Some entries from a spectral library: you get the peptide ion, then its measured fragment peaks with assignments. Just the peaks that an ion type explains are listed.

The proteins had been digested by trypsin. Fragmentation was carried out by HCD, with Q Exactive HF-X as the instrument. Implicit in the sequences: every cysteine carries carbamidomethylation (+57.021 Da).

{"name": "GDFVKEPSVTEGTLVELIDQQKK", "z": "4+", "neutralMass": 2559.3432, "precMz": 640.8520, "mz": [102.06,120.08,129.10,147.11,173.06,320.13,646.36,686.41,750.93,759.44,801.45,842.41,1001.58,1100.64], "rel_int": [17,100,30,23,24,12,13,28,11,19,23,14,19,12], "ion": ["imm(E)","imm(F)","y1-H2O","y1","b2","b3","y5","y12^2+","y13^2+","y6","y14^2+","b8-H2O","y8","y9"]}
Estimated confidence: secure

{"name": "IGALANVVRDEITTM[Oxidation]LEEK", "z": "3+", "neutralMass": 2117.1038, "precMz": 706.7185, "mz": [129.10,143.12,147.11,171.12,242.15,258.15,276.16,313.19,518.28,740.38,766.38,814.94,815.44,846.94,847.44,867.42,939.00,939.50,942.52,971.04,971.53,974.52,975.02,1003.03,1003.53], "rel_int": [21,15,22,87,98,14,23,25,12,15,11,12,19,30,42,16,20,38,10,26,49,17,32,48,100], "ion": ["y1-H2O","a2","y1","b2","b3","y2-H2O","y2","internal NVV","y4","y12^2+","y6","y14-CH4SO^2+","y14-CH4SO^2+ isotope","y14^2+","y14^2+ isotope","y7","y16^2+","y16^2+ isotope","y17-CH4SO^2+","y18-CH4SO^2+","y18-CH4SO^2+ isotope","y17^2+","y17^2+ isotope","y18^2+","y18^2+ isotope"]}
Estimated confidence: secure